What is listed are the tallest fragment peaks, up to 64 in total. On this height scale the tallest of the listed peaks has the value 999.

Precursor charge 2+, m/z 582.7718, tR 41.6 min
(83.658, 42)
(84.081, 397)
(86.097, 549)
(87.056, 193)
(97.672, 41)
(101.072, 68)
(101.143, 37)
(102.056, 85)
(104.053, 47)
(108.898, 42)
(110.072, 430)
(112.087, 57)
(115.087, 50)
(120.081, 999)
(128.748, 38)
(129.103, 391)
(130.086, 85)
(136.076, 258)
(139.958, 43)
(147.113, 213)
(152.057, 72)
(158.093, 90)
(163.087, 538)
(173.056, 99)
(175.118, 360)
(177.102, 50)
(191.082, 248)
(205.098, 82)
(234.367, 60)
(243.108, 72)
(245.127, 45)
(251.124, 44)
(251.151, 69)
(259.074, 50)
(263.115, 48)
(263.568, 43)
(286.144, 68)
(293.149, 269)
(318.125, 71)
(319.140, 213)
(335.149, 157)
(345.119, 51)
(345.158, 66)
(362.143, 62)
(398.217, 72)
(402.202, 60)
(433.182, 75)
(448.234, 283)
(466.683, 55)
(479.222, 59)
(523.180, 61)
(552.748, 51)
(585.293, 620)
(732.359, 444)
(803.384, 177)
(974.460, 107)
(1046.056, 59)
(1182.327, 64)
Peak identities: y1 = 175.118; y2 = 335.149; y3 = 448.234; y4 = 585.293; y4++ = 293.149; y5 = 732.359; y6++ = 402.202; y8 = 974.460; b1 = 191.082; b3 = 362.143; b4 = 433.182; y1-NH3 = 158.093; y2-NH3 = 318.125; y8-NH3++ = 479.222; b3-NH3 = 345.119; a1 = 163.087; internal-GNA = 243.108; internal-HL = 251.151; internal-FHL = 398.217; Imm-L/I = 86.097; Imm-N = 87.056; Imm-H = 110.072; Imm-R-NH3 = 112.087; Imm-F = 120.081
Assignment: (+43.01)-FGNAFHLC(+57.02)R, probability 99%
Molecular formula: C51H73N17O13S; Calculated mass: 1163.5294 Da; Matched intensity: 65%; Bond coverage: 7 of 8

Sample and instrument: The sample derives from Homo sapiens. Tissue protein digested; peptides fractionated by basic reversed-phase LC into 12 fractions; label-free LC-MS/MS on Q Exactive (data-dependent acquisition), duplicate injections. Sample conditions: material: lung tissue; clinical group: lung squamous cell carcinoma tumor; method: label-free LC-MS/MS, Q Exactive, basic reversed-phase fractionation; fraction: bRPLC fraction 04. Digestion of the proteins employed trypsin. Frag. method: HCD.